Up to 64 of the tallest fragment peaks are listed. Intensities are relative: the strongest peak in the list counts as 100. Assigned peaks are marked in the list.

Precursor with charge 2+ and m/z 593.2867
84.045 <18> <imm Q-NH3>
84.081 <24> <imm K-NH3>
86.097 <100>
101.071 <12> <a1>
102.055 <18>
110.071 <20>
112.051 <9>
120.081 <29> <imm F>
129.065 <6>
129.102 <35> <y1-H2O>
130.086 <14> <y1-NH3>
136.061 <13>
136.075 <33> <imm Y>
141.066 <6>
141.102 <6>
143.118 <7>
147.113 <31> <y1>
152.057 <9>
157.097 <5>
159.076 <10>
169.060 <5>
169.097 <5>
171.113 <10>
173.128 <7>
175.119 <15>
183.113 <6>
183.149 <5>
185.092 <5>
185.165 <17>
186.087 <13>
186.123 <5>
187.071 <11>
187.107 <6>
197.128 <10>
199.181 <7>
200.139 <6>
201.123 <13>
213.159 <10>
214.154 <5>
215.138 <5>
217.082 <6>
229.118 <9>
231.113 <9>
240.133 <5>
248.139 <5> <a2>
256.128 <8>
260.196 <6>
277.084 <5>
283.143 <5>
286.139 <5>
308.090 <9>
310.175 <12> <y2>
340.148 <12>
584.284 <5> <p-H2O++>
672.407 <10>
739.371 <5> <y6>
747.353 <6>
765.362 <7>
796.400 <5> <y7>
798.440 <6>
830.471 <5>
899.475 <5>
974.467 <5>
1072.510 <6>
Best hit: QFNGPGFQYK, probability 90%
PTMs: none | Molecular formula: C56H76N14O15 | Calculated mass: 1184.5615 Da | Mass error: -2.2 ppm | Cleavages seen: 4 of 9

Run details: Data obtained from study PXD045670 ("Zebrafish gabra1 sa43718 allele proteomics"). Sample species: Danio rerio. The sample: material: whole brain homogenate. The protein sample was treated with trypsin for digestion. Spectra from Q Exactive.